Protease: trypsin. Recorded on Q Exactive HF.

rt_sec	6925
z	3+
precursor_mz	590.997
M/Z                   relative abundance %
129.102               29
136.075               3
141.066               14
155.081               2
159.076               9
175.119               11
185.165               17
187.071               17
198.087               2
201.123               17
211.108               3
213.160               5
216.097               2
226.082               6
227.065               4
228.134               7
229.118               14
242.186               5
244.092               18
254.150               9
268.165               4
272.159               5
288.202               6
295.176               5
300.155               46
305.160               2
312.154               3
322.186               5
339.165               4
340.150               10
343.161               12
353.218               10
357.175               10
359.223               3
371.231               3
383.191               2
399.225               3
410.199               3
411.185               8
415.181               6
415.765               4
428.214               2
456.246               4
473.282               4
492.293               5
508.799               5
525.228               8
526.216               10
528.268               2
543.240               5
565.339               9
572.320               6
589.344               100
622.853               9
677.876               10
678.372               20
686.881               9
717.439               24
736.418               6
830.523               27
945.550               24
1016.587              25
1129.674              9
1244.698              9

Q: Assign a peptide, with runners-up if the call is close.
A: ADLVQDLADLKPGIFR 99%

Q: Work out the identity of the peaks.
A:
mz,ion
155.081,PG internal
159.076,a2
175.119,y1
185.165,LV-CO internal
187.071,b2
201.123,DL-CO internal
213.160,LV internal
216.097,QD-CO internal
228.134,VQ internal
229.118,DL internal
242.186,LK internal
244.092,QD internal
268.165,PGI internal
272.159,a3
295.176,y5 2+
300.155,b3
305.160,y2-NH3
322.186,y2
343.161,VQD internal
357.175,QDL internal
359.223,y6 2+
371.231,a4
399.225,b4
415.181,DLAD internal
415.765,y7 2+
428.214,QDLA internal
456.246,DLVQ internal
473.282,y8 2+
492.293,y4
508.799,y9 2+
565.339,y10 2+
572.320,y5-NH3
589.344,y5
622.853,y11 2+
677.876,y12-H2O 2+
678.372,y12-NH3 2+
686.881,y12 2+
717.439,y6
736.418,y13 2+
830.523,y7
945.550,y8
1016.587,y9
1129.674,y10
1244.698,y11